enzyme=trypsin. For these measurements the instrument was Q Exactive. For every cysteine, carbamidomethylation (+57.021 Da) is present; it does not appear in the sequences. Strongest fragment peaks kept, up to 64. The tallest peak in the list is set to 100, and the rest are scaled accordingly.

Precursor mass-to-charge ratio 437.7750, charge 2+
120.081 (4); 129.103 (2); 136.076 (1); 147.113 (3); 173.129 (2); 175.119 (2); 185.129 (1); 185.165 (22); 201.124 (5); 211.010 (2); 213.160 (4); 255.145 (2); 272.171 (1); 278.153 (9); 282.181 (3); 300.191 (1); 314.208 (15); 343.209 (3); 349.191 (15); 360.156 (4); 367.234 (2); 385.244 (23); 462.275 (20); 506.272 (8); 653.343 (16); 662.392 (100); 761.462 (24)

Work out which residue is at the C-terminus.
Lysine, K.

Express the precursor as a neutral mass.
With 1.00728 as the proton mass, (m/z − 1.00728) × 2 = 873.535 Da.

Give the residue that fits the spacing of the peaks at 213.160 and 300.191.
The observed gap, 87.031, agrees with the residue mass of serine (S), 87.032.

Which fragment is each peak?
y1 +K 147.113
y2 +M 278.153
y3 +A 349.191
y4 +I 462.275
y6 +SI 662.392
y7 +V 761.462
b2 +LV 213.160
b3 +S 300.191
y1-H2O 129.103
b3-H2O 282.181
a2 185.165
int(SI-CO) 173.129
int(IA) 185.129
int(SI) 201.124
int(SII) 314.208
int(SIIA) 385.244

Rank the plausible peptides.
LVSIIAMK
Match probability: 99%

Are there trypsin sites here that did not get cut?
Missed cleavages: none.

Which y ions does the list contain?
y1, y2, y3, y4, y6 and y7.

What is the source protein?
Tenascin (TNC, P24821), residues 1776 to 1783.